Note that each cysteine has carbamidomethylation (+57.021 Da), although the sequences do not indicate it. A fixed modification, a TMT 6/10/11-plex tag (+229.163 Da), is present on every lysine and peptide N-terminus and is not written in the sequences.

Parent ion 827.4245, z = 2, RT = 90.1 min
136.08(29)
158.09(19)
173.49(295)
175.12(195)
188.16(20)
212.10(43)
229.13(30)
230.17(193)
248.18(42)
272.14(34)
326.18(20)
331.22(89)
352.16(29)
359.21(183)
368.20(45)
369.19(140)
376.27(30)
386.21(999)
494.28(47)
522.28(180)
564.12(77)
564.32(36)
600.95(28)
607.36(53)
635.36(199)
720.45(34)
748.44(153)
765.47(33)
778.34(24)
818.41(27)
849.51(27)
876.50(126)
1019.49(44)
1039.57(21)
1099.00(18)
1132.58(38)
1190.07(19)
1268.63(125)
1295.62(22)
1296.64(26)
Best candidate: EYLLQYNDPNR
Confidence: high, 99%
Monoisotopic mass: 1652.8361 Da; Precursor error: -1.0 ppm; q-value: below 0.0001; Precursor neutral mass: 1652.834 Da; Residues whose order the peaks leave open: N7-D8, P9-N10
Matched peaks:
386.21: y3
635.36: b3
175.12: y1
230.17: cleaved tag
359.21: b1
522.28: b2
748.44: b4
369.19: y3-17
876.50: b5
1268.63: b8
331.22: a1
607.36: a3
494.28: a2
368.20: y3-18
1019.49: y8
212.10: int. PN
1132.58: y9
272.14: y2-17
720.45: a4
136.08: immonium Y
818.41: precursor-18^2
778.34: y6
1039.57: b6
158.09: y1-17

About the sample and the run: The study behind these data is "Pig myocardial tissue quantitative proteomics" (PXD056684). Species: Sus scrofa domesticus. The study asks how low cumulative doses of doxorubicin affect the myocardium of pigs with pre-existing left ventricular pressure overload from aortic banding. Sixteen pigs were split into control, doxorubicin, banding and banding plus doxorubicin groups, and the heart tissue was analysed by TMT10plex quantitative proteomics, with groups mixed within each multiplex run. For digestion, trypsin was used. Instrument = Orbitrap Fusion; fragmentation = HCD.